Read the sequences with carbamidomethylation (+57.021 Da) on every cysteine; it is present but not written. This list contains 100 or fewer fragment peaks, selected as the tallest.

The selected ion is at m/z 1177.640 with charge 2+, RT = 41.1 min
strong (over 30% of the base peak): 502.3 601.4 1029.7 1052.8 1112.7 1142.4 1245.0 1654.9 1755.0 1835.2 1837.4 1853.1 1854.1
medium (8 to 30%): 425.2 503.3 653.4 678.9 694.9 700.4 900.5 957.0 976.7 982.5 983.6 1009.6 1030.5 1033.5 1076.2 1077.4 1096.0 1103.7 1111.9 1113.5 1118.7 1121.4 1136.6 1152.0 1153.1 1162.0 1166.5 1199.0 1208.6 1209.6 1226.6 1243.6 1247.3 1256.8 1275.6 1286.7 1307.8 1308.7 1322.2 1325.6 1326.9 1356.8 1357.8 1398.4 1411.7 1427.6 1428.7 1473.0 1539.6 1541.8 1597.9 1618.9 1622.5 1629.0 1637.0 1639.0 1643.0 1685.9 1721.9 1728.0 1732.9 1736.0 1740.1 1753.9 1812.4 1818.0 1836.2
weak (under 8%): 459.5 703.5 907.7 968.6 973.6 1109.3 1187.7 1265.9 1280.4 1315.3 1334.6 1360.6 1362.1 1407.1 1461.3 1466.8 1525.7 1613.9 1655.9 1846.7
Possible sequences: {"IQNSAIEELITLDTLVVPEEK": 0.99}
Modifications: none
Molecular formula: C104H176N24O37
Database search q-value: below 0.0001
From protein: Ribose-phosphate pyrophosphokinase (prs, A0AAC9QT26)
Position in protein: 263-283
Species: Eubacterium limosum
Order not shown by the fragments: Q2-I6, E7-L9, T11-L12, D13-T14, P18-K21
Fragment annotation: 1853.1 b17, 1854.1 b17+i, 502.3 y4, 601.4 y5, 1029.7 y9, 1654.9 b15, 1325.6 b12, 700.4 y6, 503.3 y4+i, 1243.6 y11, 1356.8 y12, 1753.9 b16, 678.9 y12(2+), 1357.8 y12+i, 1541.8 b14, 1307.8 b12-18, 1121.4 y20(2+), 1637.0 b15-18, 425.2 b4-18, 1736.0 b16-18, 1728.0 y15, 1655.9 b15+i

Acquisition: The analysed material came from Eubacterium limosum. Sample details: strain: ATCC 8486; material: cells; medium: defined medium with 50 mM proline betaine; treatment: growth substrate proline betaine. The digest was prepared with trypsin. What were the spectra measured on? Orbitrap Fusion. Low-resolution MS/MS; allow 0.5 m/z on fragment masses.